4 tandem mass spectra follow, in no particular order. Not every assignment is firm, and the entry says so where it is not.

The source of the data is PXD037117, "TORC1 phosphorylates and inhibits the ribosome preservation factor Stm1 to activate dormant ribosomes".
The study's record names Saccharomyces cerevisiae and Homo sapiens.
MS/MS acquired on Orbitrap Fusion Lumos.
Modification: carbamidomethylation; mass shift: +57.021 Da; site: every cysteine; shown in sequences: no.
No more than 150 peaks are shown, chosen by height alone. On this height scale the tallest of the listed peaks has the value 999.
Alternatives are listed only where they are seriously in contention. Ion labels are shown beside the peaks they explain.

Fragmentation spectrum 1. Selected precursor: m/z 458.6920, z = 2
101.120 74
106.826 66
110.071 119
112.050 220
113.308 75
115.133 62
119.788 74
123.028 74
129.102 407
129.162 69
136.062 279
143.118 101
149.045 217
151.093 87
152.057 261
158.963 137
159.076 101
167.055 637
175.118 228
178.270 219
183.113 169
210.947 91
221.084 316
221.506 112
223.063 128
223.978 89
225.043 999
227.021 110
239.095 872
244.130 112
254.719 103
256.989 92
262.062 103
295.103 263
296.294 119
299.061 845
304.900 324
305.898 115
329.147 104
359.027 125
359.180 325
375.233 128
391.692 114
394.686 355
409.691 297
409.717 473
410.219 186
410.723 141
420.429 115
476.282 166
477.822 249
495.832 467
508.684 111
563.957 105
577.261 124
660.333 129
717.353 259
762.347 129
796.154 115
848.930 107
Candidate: no confident match

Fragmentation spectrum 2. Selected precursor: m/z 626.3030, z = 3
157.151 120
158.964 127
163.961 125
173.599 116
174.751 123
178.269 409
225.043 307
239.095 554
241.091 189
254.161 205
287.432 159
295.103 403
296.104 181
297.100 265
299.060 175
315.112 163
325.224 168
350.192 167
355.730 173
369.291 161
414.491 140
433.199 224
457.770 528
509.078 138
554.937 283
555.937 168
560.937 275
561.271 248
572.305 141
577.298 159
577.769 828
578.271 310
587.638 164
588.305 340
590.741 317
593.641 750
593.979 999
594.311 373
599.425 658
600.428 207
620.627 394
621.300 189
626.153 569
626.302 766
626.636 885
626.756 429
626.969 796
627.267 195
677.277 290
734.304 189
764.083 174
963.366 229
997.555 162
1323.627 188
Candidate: no reliable match

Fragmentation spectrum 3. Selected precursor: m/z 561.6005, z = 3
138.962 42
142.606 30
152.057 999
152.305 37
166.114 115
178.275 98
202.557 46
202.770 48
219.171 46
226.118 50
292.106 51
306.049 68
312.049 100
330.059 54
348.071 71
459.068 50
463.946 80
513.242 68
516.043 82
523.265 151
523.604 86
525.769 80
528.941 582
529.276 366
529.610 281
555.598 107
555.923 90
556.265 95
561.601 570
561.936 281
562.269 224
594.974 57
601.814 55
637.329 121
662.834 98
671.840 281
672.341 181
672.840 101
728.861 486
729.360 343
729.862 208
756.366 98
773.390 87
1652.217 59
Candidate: unidentified

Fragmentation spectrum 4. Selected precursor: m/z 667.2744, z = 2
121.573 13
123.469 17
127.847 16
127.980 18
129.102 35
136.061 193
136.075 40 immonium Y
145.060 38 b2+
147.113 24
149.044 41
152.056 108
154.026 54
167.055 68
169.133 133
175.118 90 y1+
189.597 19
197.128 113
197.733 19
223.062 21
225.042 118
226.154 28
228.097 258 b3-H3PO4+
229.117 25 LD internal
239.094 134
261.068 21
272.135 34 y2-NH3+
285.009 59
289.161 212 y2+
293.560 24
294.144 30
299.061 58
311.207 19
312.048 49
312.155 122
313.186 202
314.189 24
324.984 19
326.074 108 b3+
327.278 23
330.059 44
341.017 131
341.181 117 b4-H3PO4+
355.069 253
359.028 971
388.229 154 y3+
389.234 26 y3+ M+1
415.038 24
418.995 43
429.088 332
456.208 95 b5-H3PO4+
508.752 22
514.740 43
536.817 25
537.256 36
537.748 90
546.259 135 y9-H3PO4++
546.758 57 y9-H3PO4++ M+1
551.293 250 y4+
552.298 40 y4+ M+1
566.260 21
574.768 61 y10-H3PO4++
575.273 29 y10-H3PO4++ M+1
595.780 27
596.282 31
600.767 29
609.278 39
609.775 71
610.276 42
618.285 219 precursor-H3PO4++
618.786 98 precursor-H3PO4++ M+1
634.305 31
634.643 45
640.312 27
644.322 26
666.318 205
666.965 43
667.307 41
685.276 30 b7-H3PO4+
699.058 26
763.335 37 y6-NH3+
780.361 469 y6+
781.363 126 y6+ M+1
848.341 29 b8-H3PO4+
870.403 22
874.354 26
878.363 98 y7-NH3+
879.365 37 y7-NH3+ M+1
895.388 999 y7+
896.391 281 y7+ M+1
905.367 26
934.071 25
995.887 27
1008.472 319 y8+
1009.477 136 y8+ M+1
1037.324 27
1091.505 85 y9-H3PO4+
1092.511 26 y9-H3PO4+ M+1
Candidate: SGT(+79.97)LDNDYVNR
Conf.: confident
Lower-ranked matches: none close
Monoisotopic mass: 1332.5347 Da | Precursor mass error: -0.4 ppm | Backbone bonds with an ion: 8 of 10 | Residues the ladder does not order: S1-G2, N6-D7